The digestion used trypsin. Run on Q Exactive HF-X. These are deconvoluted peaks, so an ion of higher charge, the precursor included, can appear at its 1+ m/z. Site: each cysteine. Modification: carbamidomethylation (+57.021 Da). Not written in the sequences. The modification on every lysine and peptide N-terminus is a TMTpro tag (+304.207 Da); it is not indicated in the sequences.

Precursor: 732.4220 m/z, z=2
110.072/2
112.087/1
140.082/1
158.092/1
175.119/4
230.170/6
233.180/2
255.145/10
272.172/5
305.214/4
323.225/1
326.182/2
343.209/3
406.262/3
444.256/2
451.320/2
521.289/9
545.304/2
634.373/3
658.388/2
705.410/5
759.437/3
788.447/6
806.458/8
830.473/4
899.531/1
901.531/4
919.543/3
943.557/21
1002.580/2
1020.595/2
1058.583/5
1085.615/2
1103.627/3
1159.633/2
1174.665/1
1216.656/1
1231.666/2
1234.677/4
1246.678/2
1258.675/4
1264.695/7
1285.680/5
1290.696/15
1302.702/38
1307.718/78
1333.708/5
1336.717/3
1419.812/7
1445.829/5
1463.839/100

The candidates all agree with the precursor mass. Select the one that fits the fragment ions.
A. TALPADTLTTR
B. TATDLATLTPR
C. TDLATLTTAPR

Choose C, TDLATLTTAPR.

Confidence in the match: confident, 99%
Peak annotations: [(112.09, "imm R-NH3"), (158.09, "y1-NH3"), (175.12, "y1"), (255.15, "y2-NH3"), (272.17, "y2"), (305.21, "intact tag"), (326.18, "y3-NH3"), (343.21, "y3"), (406.26, "b1"), (444.26, "y4"), (521.29, "b2"), (545.30, "y5"), (634.37, "b3"), (658.39, "y6"), (705.41, "b4"), (759.44, "y7"), (788.45, "b5-H2O"), (806.46, "b5"), (830.47, "y8"), (901.53, "b6-H2O"), (919.54, "b6"), (943.56, "y9"), (1002.58, "b7-H2O"), (1020.60, "b7"), (1058.58, "y10"), (1103.63, "b8-H2O"), (1174.67, "b9-H2O"), (1463.84, "prec")]